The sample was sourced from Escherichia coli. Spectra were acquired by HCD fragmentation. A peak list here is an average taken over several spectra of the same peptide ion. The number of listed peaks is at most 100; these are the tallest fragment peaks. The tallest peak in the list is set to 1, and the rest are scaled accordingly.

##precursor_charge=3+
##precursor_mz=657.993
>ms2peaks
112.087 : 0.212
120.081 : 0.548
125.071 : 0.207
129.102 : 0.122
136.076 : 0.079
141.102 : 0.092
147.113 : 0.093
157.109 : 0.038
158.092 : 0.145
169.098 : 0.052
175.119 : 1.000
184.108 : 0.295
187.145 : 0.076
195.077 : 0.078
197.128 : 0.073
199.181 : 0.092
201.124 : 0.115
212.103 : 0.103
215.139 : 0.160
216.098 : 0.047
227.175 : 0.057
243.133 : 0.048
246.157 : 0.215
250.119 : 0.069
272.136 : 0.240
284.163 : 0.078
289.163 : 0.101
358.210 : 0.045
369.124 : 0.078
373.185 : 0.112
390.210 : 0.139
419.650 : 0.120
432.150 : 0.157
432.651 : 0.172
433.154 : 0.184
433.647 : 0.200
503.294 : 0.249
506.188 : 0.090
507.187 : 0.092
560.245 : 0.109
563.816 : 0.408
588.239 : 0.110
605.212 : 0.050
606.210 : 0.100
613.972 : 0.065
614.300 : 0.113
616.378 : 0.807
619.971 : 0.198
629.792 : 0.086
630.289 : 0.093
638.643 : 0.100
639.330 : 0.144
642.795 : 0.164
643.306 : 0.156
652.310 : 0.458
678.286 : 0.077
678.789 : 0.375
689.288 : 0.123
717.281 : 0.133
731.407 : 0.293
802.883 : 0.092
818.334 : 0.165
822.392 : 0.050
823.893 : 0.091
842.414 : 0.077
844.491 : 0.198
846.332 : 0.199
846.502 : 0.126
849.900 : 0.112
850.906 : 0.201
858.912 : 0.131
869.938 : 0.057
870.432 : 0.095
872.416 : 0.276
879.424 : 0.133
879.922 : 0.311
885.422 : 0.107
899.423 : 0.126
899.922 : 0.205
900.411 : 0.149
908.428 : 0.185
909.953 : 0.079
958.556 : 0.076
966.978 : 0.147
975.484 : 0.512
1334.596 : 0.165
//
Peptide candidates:
  NPPAGEEE(+43.99)FLLDLLTNR, 0.45
  NPPAGEE(+43.99)EFLLDLLTNR, 0.25
  NPPAGE(+43.99)EEFLLDLLTNR, 0.25
Peak annotations under the best match: 112.09 -> immonium R-NH3 | 120.08 -> immonium F | 157.11 -> y1-H2O | 158.09 -> y1-NH3 | 175.12 -> y1 | 184.11 -> a2 | 195.08 -> b2-NH3 | 212.10 -> b2 | 272.14 -> y2-NH3 | 289.16 -> y2 | 373.19 -> y3-NH3 | 390.21 -> y3 | 503.29 -> y4 | 616.38 -> y5 | 731.41 -> y6 | 823.89 -> y14-NH3(2+) | 844.49 -> y7